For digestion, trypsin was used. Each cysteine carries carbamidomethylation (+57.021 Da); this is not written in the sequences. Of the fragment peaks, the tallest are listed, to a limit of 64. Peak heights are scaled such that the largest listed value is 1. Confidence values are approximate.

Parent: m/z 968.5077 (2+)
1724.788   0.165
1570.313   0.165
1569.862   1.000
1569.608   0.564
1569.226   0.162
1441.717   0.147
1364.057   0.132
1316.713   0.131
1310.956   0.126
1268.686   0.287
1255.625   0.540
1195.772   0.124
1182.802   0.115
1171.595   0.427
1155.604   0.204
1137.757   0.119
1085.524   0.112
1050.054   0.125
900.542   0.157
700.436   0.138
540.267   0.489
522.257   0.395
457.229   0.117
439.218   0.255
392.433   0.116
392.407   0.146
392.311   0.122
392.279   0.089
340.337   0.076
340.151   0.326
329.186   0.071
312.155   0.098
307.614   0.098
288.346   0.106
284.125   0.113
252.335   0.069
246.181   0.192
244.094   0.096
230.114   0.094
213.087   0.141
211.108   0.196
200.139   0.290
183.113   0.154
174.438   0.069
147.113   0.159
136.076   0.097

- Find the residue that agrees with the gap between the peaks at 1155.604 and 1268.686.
  The observed gap, 113.082, agrees with the residue mass of leucine or isoleucine (L/I), 113.084.

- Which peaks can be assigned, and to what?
  147.113 (y1 +K) | 246.181 (y2 +V) | 1155.604 (y9) | 1268.686 (y10 +L) | 211.108 (b2 +(-17.03)-QV) | 340.151 (b3 +E) | 439.218 (b4 +V) | 540.267 (b5 +T) | 1171.595 (b10) | 522.257 (b5-H2O) | 183.113 (a2) | 312.155 (a3) | 136.076 (immonium Y)

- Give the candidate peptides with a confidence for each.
  (-17.03)-QVEVTQLFKDIYNEVK
Confidence: 99%

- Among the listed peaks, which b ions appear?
  b2, b3, b4, b5 and b10.

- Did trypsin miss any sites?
  The enzyme failed to cut after K9, giving a count of 1.

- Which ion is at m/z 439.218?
  m/z 439.218 is identified as b4, representing the first 4 residues (QVEV), charge 1+.

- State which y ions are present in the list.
  y1, y2, y9 and y10.